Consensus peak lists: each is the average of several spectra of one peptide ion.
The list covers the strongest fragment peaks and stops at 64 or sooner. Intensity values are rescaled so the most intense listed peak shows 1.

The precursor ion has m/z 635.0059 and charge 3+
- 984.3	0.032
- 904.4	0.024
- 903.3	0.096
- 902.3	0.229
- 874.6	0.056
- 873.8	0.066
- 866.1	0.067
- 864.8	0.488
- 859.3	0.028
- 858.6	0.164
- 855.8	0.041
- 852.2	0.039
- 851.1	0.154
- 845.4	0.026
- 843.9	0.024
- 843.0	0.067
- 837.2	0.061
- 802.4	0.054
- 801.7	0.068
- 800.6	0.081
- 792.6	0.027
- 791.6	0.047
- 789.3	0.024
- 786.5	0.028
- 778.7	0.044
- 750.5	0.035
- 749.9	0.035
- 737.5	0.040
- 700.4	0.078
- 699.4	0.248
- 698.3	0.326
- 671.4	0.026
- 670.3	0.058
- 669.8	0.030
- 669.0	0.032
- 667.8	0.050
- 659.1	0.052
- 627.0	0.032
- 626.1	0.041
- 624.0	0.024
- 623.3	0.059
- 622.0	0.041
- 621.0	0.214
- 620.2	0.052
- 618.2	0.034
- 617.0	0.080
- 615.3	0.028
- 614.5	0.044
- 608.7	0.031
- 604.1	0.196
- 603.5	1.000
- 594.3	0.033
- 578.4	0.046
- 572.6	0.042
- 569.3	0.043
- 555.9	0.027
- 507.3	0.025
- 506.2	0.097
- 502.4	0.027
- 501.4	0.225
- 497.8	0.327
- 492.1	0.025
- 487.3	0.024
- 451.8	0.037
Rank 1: AVIEREFRPGIETTER
Conf.: very high, 99%
Modified residues: none
Matched intensity: 50%
Bonds covered: 7 of 15
Source protein: Glycerol kinase (glpK, P0A6F3)
Protein positions: 465-480
Order taken from the database: A1-E4, R5-E6, P9-E12
Peaks accounted for: 497.8 [y12+++], 501.4 [b8++], 506.2 [y4], 507.3 [y4 isotope], 603.5 [y10++], 698.3 [b6], 800.6 [b14++], 845.4 [b7], 864.8 [b15++], 902.3 [y8], 903.3 [y8 isotope]

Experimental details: The sample analysed here came from Escherichia coli. The peptide ions were fragmented by CID. Fragments were measured at unit resolution, so match them within 0.5 m/z.